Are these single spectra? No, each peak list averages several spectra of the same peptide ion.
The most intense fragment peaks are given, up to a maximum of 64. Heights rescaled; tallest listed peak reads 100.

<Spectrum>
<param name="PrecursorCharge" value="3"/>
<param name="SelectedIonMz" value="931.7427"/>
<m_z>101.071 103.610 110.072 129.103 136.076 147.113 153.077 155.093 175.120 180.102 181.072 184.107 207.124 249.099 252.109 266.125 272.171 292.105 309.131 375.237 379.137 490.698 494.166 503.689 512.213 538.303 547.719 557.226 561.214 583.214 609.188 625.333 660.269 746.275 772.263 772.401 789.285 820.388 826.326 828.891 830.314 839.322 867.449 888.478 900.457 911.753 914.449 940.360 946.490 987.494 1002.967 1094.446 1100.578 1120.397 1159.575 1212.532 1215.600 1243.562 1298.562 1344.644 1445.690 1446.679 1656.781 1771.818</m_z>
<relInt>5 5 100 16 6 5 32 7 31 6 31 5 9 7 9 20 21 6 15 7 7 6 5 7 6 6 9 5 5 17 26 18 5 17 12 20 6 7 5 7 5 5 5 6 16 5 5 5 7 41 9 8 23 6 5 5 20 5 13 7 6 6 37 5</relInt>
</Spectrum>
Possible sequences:
1. HQSDDY[Carbamyl]PHNPNTEDLSQFSYTVR 99%
Formula: C119H169N35O44
Matched intensity: 59%
Bond coverage: 15 of 22
Species: Escherichia coli
Stretches of unproven order: H1-Q2, S3-D5, P7-N9, P10-N11, T21-V22
Identified fragments: 101.071 -> imm(Q), 110.072 -> imm(H), 136.076 -> imm(Y), 175.120 -> y1, 249.099 -> b2-17, 252.109 -> internal HN, 266.125 -> b2, 292.105 -> b5^2, 375.237 -> y3, 503.689 -> b8-17^2, 538.303 -> y4, 557.226 -> internal PNTED, 583.214 -> b5, 625.333 -> y5, 772.263 -> b6-17, 772.401 -> y6, 789.285 -> b6, 820.388 -> y14-17^2, 828.891 -> y14^2, 900.457 -> y7, 987.494 -> y8, 1002.967 -> y17^2, 1100.578 -> y9, 1120.397 -> b9-17, 1212.532 -> y20-17^2, 1215.600 -> y10, 1344.644 -> y11, 1445.690 -> y12, 1446.679 -> y12 M+1, 1656.781 -> y14

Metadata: The sample was taken from Escherichia coli. Fragmentation: HCD.